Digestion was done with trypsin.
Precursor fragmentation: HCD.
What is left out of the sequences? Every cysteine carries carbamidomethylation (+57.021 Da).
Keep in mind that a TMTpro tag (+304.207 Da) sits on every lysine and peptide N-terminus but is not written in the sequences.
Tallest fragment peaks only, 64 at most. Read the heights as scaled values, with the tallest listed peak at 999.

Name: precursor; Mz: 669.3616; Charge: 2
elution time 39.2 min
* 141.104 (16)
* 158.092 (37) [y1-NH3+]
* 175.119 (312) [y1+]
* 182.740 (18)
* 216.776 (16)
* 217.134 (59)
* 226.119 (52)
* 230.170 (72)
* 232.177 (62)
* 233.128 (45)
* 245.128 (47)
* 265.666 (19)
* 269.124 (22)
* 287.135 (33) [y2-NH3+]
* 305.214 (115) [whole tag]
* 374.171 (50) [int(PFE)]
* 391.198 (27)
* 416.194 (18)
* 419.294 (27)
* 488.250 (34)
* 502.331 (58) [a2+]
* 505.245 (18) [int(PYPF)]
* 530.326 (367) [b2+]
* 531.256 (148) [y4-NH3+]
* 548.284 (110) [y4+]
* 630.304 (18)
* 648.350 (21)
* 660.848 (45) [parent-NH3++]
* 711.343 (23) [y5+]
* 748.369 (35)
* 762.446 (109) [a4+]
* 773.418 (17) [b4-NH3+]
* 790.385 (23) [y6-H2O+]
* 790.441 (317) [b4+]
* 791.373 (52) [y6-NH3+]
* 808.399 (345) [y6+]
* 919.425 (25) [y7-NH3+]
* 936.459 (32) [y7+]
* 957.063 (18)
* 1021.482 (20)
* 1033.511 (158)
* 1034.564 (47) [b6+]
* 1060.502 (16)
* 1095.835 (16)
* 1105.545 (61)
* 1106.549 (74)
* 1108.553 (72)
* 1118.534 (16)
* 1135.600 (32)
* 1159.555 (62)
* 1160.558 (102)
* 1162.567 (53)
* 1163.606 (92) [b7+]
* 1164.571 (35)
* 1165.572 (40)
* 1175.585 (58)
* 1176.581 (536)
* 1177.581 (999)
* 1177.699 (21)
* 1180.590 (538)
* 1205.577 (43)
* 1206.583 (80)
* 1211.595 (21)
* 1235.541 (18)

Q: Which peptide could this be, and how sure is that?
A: PQPYPFER
Confidence: very high, 99%

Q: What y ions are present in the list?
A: y1, y4, y5, y6 and y7.